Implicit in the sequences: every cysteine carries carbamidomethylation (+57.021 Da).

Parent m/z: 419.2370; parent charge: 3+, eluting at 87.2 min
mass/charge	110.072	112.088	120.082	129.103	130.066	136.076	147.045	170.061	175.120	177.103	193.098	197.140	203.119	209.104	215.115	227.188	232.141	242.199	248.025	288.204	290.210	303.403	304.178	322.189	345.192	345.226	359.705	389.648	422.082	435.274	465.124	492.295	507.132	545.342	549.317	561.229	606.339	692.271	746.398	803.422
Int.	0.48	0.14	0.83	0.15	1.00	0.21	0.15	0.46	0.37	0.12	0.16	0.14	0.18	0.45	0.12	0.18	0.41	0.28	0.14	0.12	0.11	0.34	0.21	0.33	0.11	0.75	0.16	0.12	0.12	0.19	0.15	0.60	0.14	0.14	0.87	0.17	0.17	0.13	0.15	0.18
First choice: HALIGGGTGFIGR
Estimated probability: 99%
Competing matches: nothing close
PTMs: none
Share of listed intensity explained: 57%
Bonds covered: 9 of 12
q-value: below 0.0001
Measured neutral mass: 1254.689 Da
Residues whose order the peaks leave open: H1-A2, T8-F10
Explained peaks: 110.072 is H immonium; 112.088 is R-NH3 immonium; 120.082 is F immonium; 175.120 is y1; 209.104 is b2; 215.115 is y2-NH3; 232.141 is y2; 304.178 is b3-H2O; 322.189 is b3; 345.192 is b8-H2O 2+; 345.226 is y3; 435.274 is b4; 492.295 is b5; 549.317 is b6; 606.339 is b7; 746.398 is b9-H2O; 803.422 is y9-H2O

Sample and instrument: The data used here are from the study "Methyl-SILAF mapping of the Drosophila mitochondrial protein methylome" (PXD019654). Species of origin: Drosophila melanogaster. Digestion: trypsin. Fragmented using HCD.